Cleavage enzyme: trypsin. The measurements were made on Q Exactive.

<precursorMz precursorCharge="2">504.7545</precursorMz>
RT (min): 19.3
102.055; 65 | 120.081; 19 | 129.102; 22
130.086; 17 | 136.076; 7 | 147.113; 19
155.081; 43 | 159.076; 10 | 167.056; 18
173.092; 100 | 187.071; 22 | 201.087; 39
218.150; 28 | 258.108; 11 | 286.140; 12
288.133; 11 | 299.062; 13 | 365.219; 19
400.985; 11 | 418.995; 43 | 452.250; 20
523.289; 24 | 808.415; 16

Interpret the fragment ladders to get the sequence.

The neutral mass is 1007.494 Da for the 2+ precursor at m/z 504.7545.

The y series goes from the C-terminus, and its starting value is water plus a proton (19.018):
y1 147.113: +128.095 = K
y2 218.150: +71.037 = A
y3 365.219: +147.069 = F
y4 452.250: +87.031 = S
y5 523.289: +71.039 = A
y? 808.415: +285.126 = tentatively E + R, order unknown
Subtracting the last y ion from MH+: 200.09 = tentatively A + E, order unknown

From a start of one proton (1.007), the b ions read from the N-terminal end:
b2 201.087: +200.080 = tentatively A + E, order unknown
b3 258.108: +57.021 = G

The complement of y 523.289 lies 228.11 from b 258.108: tentatively D + L/I, or E + V, or M + P, order unknown

That gives {200.080}G{228.11}ASFAK; these steps do not settle the rest.

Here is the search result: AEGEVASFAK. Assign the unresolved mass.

200.080: AE, 200.080 by calculation
228.11: EV, 228.111 by calculation
Its calculated mass is 1007.492 Da, and the precursor gives 1007.494.

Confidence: confident, 99%
Identified fragments:
102.055	immonium E
120.081	immonium F
129.102	y1-18
130.086	y1-17
147.113	y1
159.076	AS internal
173.092	a2
187.071	EG internal
201.087	b2
218.150	y2
258.108	b3
286.140	GEV internal
365.219	y3
452.250	y4
523.289	y5
808.415	y8